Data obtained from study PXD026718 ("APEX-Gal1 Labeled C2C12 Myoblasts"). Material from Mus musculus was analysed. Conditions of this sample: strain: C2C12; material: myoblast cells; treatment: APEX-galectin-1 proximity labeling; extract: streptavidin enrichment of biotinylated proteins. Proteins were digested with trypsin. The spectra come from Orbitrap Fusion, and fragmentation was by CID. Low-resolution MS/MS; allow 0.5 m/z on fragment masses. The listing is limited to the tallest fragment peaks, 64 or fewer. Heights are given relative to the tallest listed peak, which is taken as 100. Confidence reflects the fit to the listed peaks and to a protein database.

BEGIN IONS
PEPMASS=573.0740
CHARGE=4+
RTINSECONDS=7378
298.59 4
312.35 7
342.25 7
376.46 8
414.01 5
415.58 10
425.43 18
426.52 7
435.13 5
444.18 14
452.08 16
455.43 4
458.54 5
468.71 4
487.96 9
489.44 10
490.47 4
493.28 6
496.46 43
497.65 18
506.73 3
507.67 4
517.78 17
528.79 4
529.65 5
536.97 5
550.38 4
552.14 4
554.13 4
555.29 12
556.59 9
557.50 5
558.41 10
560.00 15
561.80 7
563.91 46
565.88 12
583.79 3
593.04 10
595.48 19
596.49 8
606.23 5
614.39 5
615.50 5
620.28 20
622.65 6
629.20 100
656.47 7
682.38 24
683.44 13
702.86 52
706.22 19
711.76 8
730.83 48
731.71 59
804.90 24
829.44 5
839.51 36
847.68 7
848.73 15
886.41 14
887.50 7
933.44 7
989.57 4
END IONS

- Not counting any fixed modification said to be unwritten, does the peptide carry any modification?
  Yes, the peptide bears a TMT 6/10/11-plex tag on the N-terminus and a TMT 6/10/11-plex tag on K1.

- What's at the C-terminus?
  Arginine, R.

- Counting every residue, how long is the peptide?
  17 residues.

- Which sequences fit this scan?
  [+229.1629]-K[+229.1629]EGEPGSLFGFSVALHR, 99%

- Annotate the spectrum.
  312.35 y2+ +HR; 425.43 y3+ +L; 496.46 y4+ +A; 595.48 y5+ +V; 682.38 y6+ +S; 829.44 y7+ +F; 415.58 y7++; 886.41 y8+ +G; 444.18 y8++; 517.78 y9++ +F; 452.08 b4++; 629.20 b8++; 702.86 b9++ +F; 730.83 b10++ +G; 804.90 b11++ +F; 426.52 y3+ M+1; 497.65 y4+ M+1; 596.49 y5+ M+1; 683.44 y6+ M+1; 887.50 y8+ M+1

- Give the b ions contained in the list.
  b4, b8, b9, b10 and b11.